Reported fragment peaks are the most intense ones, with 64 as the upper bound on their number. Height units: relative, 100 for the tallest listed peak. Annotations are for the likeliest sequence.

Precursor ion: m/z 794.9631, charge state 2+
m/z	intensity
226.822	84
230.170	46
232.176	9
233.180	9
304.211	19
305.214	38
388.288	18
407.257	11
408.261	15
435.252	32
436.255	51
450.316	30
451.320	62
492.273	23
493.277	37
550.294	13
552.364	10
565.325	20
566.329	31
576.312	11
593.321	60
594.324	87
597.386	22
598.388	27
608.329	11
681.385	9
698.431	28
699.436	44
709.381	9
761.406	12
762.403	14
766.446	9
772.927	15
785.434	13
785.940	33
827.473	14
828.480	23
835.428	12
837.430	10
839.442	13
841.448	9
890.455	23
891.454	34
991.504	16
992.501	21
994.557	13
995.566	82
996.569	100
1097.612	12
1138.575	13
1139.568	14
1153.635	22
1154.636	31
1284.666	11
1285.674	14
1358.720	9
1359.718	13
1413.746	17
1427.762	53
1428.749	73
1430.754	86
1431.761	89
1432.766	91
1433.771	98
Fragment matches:
451.320: y1
305.214: intact tag
552.364: y2
681.385: a4
709.381: b4
Call: (tmtpro)-GEFANTLTK(tmtpro)
Match probability: 65%
Runners-up: other [35%]
Neutral mass: 1587.912 Da
Another precursor seems to contribute: (tmtpro)-MGTPAETFK(tmtpro), charge 2, m/z 795.44; its peaks: b2 493.277, b3 594.324, y2 598.388, y3 699.436, y4 828.480, b6 891.454, b7 992.501, y6 996.569, y7 1097.612, b8 1139.568, y8 1154.636

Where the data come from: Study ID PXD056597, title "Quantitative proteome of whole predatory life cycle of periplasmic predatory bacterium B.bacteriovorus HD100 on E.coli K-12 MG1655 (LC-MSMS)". The specimen is from Bdellovibrio bacteriovorus HD100. The sample: strain: HD100 and K-12 MG1655; material: cell pellet; genotype: wild type; medium: Ca/HEPES buffer. Proteins were proteolysed with trypsin. Tandem mass spectra were obtained on Orbitrap Fusion Lumos.